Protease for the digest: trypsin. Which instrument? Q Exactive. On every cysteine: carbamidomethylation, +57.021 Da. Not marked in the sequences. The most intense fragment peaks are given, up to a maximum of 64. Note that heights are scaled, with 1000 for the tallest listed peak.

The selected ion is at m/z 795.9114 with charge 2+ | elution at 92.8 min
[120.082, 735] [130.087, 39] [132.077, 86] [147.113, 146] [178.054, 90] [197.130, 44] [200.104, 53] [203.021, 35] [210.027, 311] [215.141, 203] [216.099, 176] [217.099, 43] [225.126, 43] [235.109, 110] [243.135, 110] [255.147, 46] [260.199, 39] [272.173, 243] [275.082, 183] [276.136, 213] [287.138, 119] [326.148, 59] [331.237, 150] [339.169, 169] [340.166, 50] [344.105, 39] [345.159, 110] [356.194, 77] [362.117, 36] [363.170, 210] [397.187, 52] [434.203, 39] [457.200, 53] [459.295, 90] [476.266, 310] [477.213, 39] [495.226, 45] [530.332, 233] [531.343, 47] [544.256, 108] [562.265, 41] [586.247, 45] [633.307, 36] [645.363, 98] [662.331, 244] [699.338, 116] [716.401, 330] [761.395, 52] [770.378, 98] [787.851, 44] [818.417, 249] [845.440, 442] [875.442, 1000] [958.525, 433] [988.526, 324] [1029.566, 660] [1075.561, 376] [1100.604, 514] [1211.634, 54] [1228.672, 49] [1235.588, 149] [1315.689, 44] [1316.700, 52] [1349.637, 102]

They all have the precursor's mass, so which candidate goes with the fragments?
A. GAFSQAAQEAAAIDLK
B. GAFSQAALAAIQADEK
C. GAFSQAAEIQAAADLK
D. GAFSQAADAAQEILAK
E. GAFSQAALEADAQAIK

Option E. Ion matches (b and y): 11 for A, 11 for B, 13 for C, 11 for D and 18 for E.

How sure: 0.99
Ion assignments:
- 120.082: immonium F
- 130.087: y1-NH3+
- 147.113: y1+
- 200.104: internal QA
- 215.141: internal LE-CO
- 216.099: internal SQ
- 217.099: internal FS-H2O
- 225.126: internal LE-H2O
- 235.109: internal FS
- 243.135: internal LE
- 260.199: y2+
- 276.136: b3+
- 287.138: internal SQA
- 331.237: y3+
- 345.159: b4-H2O+
- 363.170: b4+
- 434.203: internal AFSQ
- 459.295: y4+
- 530.332: y5+
- 544.256: b6-H2O+
- 562.265: b6+
- 633.307: b7+
- 645.363: y6+
- 716.401: y7+
- 845.440: y8+
- 875.442: b9+
- 958.525: y9+
- 1029.566: y10+
- 1100.604: y11+
- 1211.634: y12-NH3+
- 1228.672: y12+
- 1315.689: y13+
- 1316.700: y13+ isotope